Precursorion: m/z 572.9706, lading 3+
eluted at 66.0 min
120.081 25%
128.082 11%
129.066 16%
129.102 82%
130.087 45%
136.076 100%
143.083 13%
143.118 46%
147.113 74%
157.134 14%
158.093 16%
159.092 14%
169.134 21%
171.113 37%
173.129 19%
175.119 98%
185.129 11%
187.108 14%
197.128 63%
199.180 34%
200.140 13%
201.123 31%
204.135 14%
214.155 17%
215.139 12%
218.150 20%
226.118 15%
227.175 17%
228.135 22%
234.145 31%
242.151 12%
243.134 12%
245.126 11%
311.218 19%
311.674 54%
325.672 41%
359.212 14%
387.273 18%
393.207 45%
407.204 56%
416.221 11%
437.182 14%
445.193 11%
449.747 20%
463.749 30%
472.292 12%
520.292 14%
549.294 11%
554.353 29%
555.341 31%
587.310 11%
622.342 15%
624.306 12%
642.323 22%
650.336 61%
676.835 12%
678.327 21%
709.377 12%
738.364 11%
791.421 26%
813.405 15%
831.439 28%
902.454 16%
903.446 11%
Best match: VQREHYLLEDSLSK
Reliability: 99%
Modified residues: none
Mass error: +3.3 ppm
Explained intensity: 42%
Cleavages seen: 9 of 13
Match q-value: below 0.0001
Protein's organism: Caenorhabditis elegans
Observed mass: 1715.890 Da
Assignments: 136.076: immonium Y, 129.102: y1-H2O, 147.113: y1, 650.336: b5, 407.204: b6²⁺, 130.087: y1-NH3, 325.672: b5²⁺, 234.145: y2, 463.749: b7²⁺, 791.421: y7, 228.135: b2, 642.323: b10²⁺, 678.327: y6, 813.405: b6, 622.342: a5, 520.292: b8²⁺, 200.140: a2, 676.835: b11-H2O²⁺, 445.193: int. LEDS, 549.294: y5

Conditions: The study covers Caenorhabditis elegans and Homo sapiens. The peptides come from proteins digested with trypsin. Fragmentation was carried out by HCD, with Q Exactive HF as the instrument.